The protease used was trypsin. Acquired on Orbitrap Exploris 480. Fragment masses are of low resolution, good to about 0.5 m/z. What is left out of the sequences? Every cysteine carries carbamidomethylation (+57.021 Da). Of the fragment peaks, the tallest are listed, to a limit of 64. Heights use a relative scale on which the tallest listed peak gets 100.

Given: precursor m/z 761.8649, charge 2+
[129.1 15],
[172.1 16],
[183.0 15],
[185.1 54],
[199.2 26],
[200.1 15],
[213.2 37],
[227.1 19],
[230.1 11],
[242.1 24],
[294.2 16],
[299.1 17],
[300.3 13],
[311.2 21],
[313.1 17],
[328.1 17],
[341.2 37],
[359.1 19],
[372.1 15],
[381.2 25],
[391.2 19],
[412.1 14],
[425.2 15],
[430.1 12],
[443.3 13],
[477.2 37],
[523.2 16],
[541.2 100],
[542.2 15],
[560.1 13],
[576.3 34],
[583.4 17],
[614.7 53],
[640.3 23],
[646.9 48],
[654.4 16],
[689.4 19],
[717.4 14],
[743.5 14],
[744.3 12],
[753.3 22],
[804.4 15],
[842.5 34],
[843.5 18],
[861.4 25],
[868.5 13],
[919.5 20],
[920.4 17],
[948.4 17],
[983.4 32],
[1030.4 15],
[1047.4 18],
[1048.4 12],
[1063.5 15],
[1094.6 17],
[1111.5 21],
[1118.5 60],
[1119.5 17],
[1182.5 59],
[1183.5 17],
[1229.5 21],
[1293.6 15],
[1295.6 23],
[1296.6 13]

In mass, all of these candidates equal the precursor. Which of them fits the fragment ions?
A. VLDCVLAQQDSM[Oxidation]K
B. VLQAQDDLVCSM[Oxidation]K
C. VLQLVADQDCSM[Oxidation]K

Pick B, VLQAQDDLVCSM[Oxidation]K. b and y ion matches: 6 for A, 13 for B and 7 for C.

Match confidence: 99%
Labelled peaks:
294.2: y2 +M[Oxidation]K
381.2: y3 +S
541.2: y4 +C
640.3: y5 +V
868.5: y7 +DL
983.4: y8 +D
1111.5: y9 +Q
1182.5: y10 +A
213.2: b2 +VL
341.2: b3 +Q
412.1: b4 +A
1229.5: b11
129.1: y1-H2O
646.9: y11-H2O++
185.1: a2
313.1: a3
523.2: y4-H2O or b5-NH3
542.2: y4 isotope
1183.5: y10 isotope